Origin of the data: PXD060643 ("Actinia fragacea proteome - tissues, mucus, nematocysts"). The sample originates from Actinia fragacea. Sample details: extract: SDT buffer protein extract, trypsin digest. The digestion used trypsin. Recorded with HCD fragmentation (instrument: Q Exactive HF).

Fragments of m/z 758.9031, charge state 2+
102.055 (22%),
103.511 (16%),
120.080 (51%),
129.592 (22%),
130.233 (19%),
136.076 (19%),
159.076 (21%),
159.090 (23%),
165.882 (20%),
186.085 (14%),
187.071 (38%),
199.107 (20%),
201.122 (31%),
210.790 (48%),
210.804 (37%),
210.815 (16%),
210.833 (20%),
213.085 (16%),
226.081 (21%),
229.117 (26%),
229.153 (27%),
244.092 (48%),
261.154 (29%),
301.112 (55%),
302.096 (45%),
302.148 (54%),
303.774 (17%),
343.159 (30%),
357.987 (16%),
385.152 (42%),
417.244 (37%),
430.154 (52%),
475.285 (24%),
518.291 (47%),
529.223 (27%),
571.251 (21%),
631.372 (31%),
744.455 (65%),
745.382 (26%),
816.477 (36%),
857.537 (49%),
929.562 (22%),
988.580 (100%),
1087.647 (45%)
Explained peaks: 261.154 y2 +NK, 417.244 y4 +GV, 518.291 y5 +T, 631.372 y6 +I, 744.455 y7 +L, 857.537 y8 +I, 988.580 y9 +M, 1087.647 y10 +V, 187.071 b2 +DA, 301.112 b3 +N, 430.154 b4 +E, 529.223 b5 +V, 159.076 a2, 186.085 internal AN, 201.122 internal EV-28, 226.081 internal NE-18, 229.117 internal EV, 244.092 internal NE, 343.159 internal NEV, 102.055 E immonium
Leading candidate: DANEVMILITGVNK (prob. 99%)
PTMs: none
Mass error: -3.3 ppm
Share of listed intensity explained: 54%
Cleavages seen: 10 of 13
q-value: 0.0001
From protein: Glucosamine-6-phosphate isomerase (LOC116307094, A0A6P8J7L0)
Protein positions: 195-208
Observed mass: 1515.792 Da
Order taken from the database: D1-A2, G11-V12, N13-K14